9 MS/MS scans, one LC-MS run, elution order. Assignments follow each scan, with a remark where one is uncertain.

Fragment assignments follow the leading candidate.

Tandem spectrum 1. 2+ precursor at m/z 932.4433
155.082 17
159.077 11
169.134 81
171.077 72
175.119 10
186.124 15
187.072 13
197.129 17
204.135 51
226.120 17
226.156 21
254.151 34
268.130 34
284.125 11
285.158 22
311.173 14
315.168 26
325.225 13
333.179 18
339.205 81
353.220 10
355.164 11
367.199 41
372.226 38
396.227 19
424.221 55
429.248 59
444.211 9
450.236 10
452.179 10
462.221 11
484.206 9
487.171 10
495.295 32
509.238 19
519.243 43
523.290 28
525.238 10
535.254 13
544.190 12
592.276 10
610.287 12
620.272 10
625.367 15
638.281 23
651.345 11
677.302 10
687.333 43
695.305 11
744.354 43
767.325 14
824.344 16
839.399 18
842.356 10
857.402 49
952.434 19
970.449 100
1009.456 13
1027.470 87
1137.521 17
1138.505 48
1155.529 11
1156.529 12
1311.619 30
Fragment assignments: [(155.082, "int(GP)"), (159.077, "a2"), (169.134, "int(PV-28)"), (171.077, "int(P[+15.9949]G)"), (186.124, "y2-18"), (187.072, "b2"), (197.129, "int(PV)"), (204.135, "y2"), (226.120, "int(GPA)"), (254.151, "int(GPV)"), (268.130, "int(P[+15.9949]GP)"), (284.125, "int(GP[+15.9949]P[+15.9949])"), (285.158, "int(GVQ)"), (311.173, "int(GPVG)"), (315.168, "y3-18"), (333.179, "y3"), (353.220, "int(PVGV)"), (355.164, "int(PAGE)"), (367.199, "int(P[+15.9949]GPV)"), (424.221, "int(P[+15.9949]GPVG)"), (444.211, "y4-18"), (462.221, "y4"), (484.206, "int(PAGEE)"), (509.238, "int(P[+15.9949]P[+15.9949]GPAG)"), (519.243, "y5"), (523.290, "int(P[+15.9949]GPVGV)"), (535.254, "b6-18"), (592.276, "b7-18"), (610.287, "b7"), (687.333, "y7"), (744.354, "y8"), (857.402, "y9"), (952.434, "y10-18"), (970.449, "y10"), (1009.456, "y11-18"), (1027.470, "y11"), (1137.521, "y12-18"), (1138.505, "y12-17"), (1155.529, "y12"), (1156.529, "y12 iso1"), (1311.619, "y14")]
Peptide: GEP[+15.9949]GPVGVQGP[+15.9949]P[+15.9949]GPAGEEGK (60%); or GEPGP[+15.9949]VGVQGP[+15.9949]P[+15.9949]GPAGEEGK (15%)
These differ only in where the modification sits.

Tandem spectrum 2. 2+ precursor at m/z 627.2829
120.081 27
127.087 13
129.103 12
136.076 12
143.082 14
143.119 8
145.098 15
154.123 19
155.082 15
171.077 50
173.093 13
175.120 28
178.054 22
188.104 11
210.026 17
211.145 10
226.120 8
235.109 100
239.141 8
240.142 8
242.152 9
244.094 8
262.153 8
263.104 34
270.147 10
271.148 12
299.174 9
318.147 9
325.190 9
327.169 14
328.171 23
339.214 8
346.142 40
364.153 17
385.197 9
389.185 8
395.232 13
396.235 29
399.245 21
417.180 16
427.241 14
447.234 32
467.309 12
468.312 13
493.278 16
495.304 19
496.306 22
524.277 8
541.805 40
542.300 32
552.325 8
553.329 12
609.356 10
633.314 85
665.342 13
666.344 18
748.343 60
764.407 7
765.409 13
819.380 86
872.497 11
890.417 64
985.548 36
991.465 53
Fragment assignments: [(120.081, "imm. F"), (143.082, "int(AA)"), (145.098, "int(TA-28)"), (155.082, "int(TA-18)"), (173.093, "int(TA)"), (175.120, "y1"), (235.109, "a2"), (262.153, "y2"), (263.104, "b2"), (346.142, "b3-18"), (364.153, "b3"), (417.180, "b4-18"), (447.234, "y4"), (633.314, "y5"), (748.343, "y6"), (819.380, "y7"), (890.417, "y8"), (991.465, "y9")]
Peptide: N[+0.9840]FTAADWGQSR (98%)
Intensity explained: 50%

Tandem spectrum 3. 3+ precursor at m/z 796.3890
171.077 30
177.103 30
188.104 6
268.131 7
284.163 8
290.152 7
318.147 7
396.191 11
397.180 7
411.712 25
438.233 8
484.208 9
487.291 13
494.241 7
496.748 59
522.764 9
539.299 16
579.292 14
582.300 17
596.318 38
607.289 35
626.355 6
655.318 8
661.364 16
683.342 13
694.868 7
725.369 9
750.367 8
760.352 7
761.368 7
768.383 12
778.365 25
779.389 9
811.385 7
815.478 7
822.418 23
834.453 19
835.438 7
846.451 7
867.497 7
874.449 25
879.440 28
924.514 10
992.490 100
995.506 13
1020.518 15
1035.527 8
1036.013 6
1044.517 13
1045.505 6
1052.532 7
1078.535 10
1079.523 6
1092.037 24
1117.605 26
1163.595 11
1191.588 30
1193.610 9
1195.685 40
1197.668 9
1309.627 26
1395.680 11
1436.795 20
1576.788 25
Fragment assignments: [(171.077, "int(P[+15.9949]G)"), (177.103, "a2"), (268.131, "int(P[+15.9949]GP)"), (284.163, "int(P[+15.9949]GL)"), (290.152, "a3"), (318.147, "b3"), (411.712, "y8^2"), (496.748, "y10^2"), (539.299, "y5"), (579.292, "y6-17"), (596.318, "y6"), (607.289, "int(P[+15.9949]GLEGH)"), (655.318, "y13^2"), (725.369, "y7"), (811.385, "b8"), (822.418, "y8"), (879.440, "y9"), (992.490, "y10"), (1078.535, "b11"), (1092.037, "y22^2"), (1163.595, "a12"), (1191.588, "b12"), (1309.627, "y13"), (1395.680, "b14"), (1576.788, "y16")]
Peptide: GFP[+15.9949]GLEGHPGLP[+15.9949]GFP[+15.9949]GPEGPP[+15.9949]GPR (35%)

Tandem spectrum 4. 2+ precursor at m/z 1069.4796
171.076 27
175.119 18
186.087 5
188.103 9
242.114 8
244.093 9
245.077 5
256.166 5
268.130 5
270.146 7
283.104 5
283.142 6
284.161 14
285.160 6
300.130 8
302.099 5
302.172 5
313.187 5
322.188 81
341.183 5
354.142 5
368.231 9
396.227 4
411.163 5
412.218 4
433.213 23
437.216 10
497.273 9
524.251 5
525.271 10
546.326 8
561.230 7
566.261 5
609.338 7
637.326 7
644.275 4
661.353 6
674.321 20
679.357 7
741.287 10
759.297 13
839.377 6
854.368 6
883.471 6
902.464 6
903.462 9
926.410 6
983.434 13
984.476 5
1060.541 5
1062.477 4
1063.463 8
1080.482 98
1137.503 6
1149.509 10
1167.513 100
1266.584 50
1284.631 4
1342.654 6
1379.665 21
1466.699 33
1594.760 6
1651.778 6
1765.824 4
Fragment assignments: [(175.119, "y1"), (186.087, "int(GQ)"), (242.114, "int(SPG)"), (244.093, "b3"), (245.077, "int(DE)"), (284.161, "int(VSP)"), (300.130, "int(GGGQ)"), (302.099, "int(GDE)"), (322.188, "y2"), (341.183, "int(VSPG)"), (437.216, "y3"), (566.261, "y4"), (644.275, "int(PGSC[+57.0215]LE)"), (741.287, "b9-18"), (759.297, "b9"), (839.377, "y6"), (854.368, "b10-18"), (926.410, "y7"), (983.434, "y8"), (1062.477, "y9-18"), (1063.463, "y9-17"), (1080.482, "y9"), (1149.509, "y10-18"), (1167.513, "y10"), (1266.584, "y11"), (1379.665, "y12"), (1466.699, "y13"), (1594.760, "y14"), (1651.778, "y15"), (1765.824, "y17")]
Peptide: AGDEGGGQSLVSPGSC[+57.0215]LEDFR (99%)
Intensity explained: 68%
Peptide ends: one end was not made by the enzyme

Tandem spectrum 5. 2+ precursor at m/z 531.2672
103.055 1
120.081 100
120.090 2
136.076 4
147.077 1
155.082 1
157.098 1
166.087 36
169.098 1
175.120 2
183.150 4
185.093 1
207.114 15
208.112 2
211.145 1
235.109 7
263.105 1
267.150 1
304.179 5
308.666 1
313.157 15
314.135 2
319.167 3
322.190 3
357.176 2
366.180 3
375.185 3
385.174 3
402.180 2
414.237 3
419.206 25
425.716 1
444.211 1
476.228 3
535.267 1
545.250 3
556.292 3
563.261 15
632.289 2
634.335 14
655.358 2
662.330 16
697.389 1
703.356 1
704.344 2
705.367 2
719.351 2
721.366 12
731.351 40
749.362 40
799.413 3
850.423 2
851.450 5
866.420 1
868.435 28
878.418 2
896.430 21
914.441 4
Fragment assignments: [(120.081, "imm. F"), (175.120, "y1"), (235.109, "a2"), (263.105, "b2"), (304.179, "y2-18"), (322.190, "y2"), (556.292, "y4"), (655.358, "y5"), (799.413, "y7"), (896.430, "y8-18"), (914.441, "y8")]
Peptide: FN[+0.9840]GSVSFFR (30%); or FNGSVSFFR at M+1 (25%)
Deamidation and a 13C precursor both add about 1 Da.

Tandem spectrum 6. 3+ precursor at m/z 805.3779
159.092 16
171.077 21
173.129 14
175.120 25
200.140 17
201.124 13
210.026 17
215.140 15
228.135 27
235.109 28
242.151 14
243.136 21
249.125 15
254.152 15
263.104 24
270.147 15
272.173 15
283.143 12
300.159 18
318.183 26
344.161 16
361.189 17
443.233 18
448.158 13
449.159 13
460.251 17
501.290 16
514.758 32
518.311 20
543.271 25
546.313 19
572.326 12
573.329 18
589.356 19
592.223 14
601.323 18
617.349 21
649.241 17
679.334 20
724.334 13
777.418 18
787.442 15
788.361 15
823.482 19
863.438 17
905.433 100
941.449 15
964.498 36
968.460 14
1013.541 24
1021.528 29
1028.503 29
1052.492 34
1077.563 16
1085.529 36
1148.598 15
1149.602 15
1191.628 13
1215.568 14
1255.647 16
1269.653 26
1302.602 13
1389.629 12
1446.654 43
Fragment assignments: [(175.120, "y1"), (235.109, "a2"), (263.104, "b2"), (679.334, "y5"), (905.433, "y7"), (1052.492, "y8"), (1215.568, "y9"), (1302.602, "y10"), (1389.629, "y11"), (1446.654, "y12")]
Peptide: FN[+0.9840]TTYINIGSSYFPEHGYFR (90%)
Intensity explained: 24%

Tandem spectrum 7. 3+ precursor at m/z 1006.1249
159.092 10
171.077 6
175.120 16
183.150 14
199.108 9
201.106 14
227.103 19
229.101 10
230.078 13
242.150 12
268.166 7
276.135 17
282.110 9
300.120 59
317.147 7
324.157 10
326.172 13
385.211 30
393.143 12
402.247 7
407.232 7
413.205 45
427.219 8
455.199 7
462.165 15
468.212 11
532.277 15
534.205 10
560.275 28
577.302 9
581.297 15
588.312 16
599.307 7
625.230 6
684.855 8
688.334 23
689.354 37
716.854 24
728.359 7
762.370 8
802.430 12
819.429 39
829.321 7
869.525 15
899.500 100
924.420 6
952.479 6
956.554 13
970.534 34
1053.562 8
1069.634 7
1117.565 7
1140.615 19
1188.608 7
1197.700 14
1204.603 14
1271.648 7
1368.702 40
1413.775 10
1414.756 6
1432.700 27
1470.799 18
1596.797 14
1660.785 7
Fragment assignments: [(159.092, "imm. W"), (175.120, "y1"), (230.078, "b2"), (324.157, "int(PEP)"), (393.143, "b3"), (402.247, "y3"), (455.199, "int(PEPM)"), (462.165, "b4-18"), (534.205, "int(PMSM[+15.9949]A)"), (588.312, "y5"), (625.230, "b5-18"), (684.855, "y13-64^2"), (689.354, "y6"), (716.854, "y13^2"), (829.321, "b6"), (899.500, "y8"), (970.534, "y9"), (1117.565, "y10"), (1204.603, "y11"), (1271.648, "y12-64"), (1368.702, "y13-64"), (1432.700, "y13"), (1596.797, "y15-64"), (1660.785, "y15")]
Peptide: NDYSYWLSTPEPMPMSM[+15.9949]APITGENIR (95%)
Intensity explained: 43%

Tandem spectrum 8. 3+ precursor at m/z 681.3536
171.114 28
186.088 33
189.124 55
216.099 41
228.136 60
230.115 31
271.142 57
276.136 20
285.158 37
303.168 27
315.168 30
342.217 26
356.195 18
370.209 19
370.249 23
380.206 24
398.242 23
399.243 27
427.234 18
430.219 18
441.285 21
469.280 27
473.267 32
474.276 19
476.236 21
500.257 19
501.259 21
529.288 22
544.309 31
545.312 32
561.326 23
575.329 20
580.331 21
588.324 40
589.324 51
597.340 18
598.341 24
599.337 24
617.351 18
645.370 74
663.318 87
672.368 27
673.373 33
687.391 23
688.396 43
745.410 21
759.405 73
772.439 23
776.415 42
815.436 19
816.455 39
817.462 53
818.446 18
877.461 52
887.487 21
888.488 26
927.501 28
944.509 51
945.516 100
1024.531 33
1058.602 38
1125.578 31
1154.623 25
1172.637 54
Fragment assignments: [(186.088, "b2"), (285.158, "b3"), (473.267, "y8^2"), (575.329, "y5"), (817.462, "y7"), (927.501, "y8-18"), (945.516, "y8"), (1058.602, "y9")]
Peptide: GQVEQANQELQELIQ[+0.9840]SVK (65%)

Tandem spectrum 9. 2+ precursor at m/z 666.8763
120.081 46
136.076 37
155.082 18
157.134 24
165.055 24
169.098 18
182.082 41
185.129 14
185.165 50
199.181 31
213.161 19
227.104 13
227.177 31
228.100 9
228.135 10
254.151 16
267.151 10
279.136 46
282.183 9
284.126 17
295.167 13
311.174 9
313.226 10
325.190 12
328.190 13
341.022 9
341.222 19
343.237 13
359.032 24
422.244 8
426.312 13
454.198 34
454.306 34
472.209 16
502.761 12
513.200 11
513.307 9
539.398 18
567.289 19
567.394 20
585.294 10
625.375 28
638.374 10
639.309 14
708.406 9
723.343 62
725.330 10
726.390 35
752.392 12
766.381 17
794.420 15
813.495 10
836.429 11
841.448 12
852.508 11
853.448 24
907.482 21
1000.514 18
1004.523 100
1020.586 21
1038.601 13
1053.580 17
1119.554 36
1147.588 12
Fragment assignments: [(136.076, "imm. Y"), (182.082, "y1"), (199.181, "a2"), (227.177, "b2"), (295.167, "y2"), (426.312, "a5"), (454.306, "b5"), (539.398, "a6"), (567.394, "b6"), (766.381, "y7"), (1020.586, "b11-18"), (1038.601, "b11")]
Peptide: LLLGGLPESGTIY (85%)
Intensity explained: 22%
Peptide ends: one end was not made by the enzyme

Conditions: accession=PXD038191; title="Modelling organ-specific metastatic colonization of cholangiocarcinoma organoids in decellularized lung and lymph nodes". The biological source of the sample is Homo sapiens. Sample details: material: decellularized lung tissue. The digestion used trypsin. Fragmentation: HCD; instrument: Orbitrap Fusion Lumos.